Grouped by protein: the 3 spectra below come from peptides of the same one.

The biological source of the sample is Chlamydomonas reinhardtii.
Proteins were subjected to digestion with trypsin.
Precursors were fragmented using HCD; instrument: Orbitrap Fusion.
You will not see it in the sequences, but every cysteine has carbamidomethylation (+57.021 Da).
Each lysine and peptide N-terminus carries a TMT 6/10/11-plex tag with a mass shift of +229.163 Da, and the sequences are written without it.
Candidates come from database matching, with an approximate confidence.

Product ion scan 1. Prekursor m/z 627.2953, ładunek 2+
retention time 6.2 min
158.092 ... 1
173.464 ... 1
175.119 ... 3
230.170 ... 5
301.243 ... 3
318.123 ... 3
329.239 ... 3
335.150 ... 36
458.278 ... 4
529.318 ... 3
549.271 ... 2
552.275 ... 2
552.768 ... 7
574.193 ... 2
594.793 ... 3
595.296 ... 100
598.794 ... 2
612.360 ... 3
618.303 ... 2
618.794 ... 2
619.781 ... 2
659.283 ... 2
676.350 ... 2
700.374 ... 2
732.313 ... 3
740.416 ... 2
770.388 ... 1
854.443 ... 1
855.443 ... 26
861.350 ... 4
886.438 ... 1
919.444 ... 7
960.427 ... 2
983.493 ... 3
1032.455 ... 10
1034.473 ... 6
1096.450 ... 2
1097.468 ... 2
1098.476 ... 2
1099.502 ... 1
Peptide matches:
* VEAM(ox)QDCR (0.99)
Annotation:
y1-NH3 158.092
y1 175.119
intact tag 230.170
a1 301.243
y2-NH3 318.123
b1 329.239
y2 335.150
b2 458.278
b3 529.318
p-CH4SO^2+ 595.296
b4 676.350
y6-CH4SO 732.313
b5-CH4SO 740.416
b6-CH4SO 855.443
y7-CH4SO 861.350
b6 919.444

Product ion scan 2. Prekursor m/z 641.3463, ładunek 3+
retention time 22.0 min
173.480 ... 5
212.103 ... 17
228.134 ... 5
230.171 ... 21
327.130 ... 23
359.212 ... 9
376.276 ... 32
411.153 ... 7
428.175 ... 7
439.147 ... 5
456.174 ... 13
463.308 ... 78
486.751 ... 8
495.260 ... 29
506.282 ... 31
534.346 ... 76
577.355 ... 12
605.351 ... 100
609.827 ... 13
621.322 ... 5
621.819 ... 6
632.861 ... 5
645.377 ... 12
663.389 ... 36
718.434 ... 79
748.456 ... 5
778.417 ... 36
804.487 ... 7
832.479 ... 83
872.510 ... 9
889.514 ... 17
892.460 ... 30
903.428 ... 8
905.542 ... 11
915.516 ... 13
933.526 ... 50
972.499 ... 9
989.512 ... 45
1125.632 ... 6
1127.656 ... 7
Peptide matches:
* EFVINTPNDEASK (0.99)
Annotation:
int(PN) 212.103
int(IN) 228.134
intact tag 230.171
int(PND) 327.130
b1 359.212
y1 376.276
int(TPND) 428.175
int(PNDE) 456.174
y2 463.308
y7-NH3^2+ 486.751
y7^2+ 495.260
b2 506.282
y3 534.346
a3 577.355
b3 605.351
y4-H2O 645.377
y4 663.389
b4 718.434
y5 778.417
a5 804.487
b5 832.479
y6 892.460
b6-H2O 915.516
b6 933.526
y7 989.512

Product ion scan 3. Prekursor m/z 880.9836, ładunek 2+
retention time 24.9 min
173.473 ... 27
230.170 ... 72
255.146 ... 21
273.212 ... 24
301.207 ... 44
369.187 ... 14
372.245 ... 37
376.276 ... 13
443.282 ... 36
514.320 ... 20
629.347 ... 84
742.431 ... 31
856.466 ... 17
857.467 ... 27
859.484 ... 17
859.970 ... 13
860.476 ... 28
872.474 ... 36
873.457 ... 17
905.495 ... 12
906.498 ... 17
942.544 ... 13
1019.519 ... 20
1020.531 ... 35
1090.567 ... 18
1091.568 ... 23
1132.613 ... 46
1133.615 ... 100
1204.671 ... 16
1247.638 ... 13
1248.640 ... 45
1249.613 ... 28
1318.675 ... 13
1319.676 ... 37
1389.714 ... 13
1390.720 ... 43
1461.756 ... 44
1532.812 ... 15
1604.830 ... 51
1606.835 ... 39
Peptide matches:
* AAAADLYGQLTAGGPR (0.99)
Annotation:
intact tag 230.170
y2-NH3 255.146
a1 273.212
b1 301.207
y4-NH3 369.187
b2 372.245
b3 443.282
b4 514.320
b5 629.347
b6 742.431
y9 856.466
p-NH3^2+ 872.474
b7 905.495
y10 1019.519
b9 1090.567
b9 isotope 1091.568
y11 1132.613
y12 1247.638
y13 1318.675
y14 1389.714

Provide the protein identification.
Acyl-coenzyme A oxidase (CHLRE_16g687350v5, A0A2K3CUM5).

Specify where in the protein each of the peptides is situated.
EFVINTPNDEASK (180-192), VEAMQDCR (395-402), AAAADLYGQLTAGGPR (589-604).

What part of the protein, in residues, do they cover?
6% (37 of 632 residues).